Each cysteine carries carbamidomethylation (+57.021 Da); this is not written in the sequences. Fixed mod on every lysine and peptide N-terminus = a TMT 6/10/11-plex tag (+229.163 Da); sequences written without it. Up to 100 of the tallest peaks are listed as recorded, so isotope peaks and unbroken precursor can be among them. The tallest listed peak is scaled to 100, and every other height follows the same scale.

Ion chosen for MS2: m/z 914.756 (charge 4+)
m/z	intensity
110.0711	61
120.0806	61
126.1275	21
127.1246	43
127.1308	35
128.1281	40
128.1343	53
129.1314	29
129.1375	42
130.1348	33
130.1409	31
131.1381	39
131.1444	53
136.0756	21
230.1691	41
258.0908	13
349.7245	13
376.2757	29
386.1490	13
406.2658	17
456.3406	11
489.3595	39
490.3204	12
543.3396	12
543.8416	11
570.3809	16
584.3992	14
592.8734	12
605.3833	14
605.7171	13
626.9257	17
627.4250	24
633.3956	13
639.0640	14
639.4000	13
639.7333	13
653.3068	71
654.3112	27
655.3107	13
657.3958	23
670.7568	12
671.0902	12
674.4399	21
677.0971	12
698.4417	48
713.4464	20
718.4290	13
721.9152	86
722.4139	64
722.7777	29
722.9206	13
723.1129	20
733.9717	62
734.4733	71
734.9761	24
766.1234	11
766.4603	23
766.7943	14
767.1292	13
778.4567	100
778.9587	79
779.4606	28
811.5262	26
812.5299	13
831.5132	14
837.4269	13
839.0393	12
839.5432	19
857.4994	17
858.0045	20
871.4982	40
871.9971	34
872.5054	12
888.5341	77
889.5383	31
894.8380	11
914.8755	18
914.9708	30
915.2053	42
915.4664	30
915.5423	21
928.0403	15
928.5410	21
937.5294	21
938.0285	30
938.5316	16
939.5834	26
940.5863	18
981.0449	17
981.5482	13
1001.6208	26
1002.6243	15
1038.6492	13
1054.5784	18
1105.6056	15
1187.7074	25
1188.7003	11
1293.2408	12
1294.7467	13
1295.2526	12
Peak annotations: 120.08 imm(F) | 126.13 tag reporter | 127.12 tag reporter | 127.13 tag reporter | 128.13 tag reporter | 128.13 tag reporter | 129.13 tag reporter | 129.14 tag reporter | 130.13 tag reporter | 130.14 tag reporter | 131.14 tag reporter | 131.14 tag reporter | 230.17 whole tag | 376.28 y1+ | 456.34 b2+ | 490.32 y2+ | 584.40 b3+ | 674.44 y4+ | 698.44 b4+ | 811.53 b5+ | 812.53 b5+ iso1 | 937.53 y12++ | 938.03 y12++ iso1 | 938.53 y12++ iso2 | 939.58 b6+ | 940.59 b6+ iso1 | 981.04 y13++ | 981.55 y13++ iso1 | 1038.65 b7+ | 1054.58 y14++
Ranking:
1. ILQNIQVFDFTFSPEEMKQLDALNK (very high, 99%)
Formula: C159[13C]12H270N35[15N]3O47S; Calculated mass: 3654.9940 Da; Share of listed intensity explained: 33%; Bond coverage: 12 of 24; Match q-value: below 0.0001; Residues whose order the peaks leave open: I1-L2, F8-T11, P14-D21, A22-L23

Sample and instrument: Species sampled: Mus musculus. Enzyme: trypsin. Recorded with HCD fragmentation (instrument: Orbitrap Exploris 240).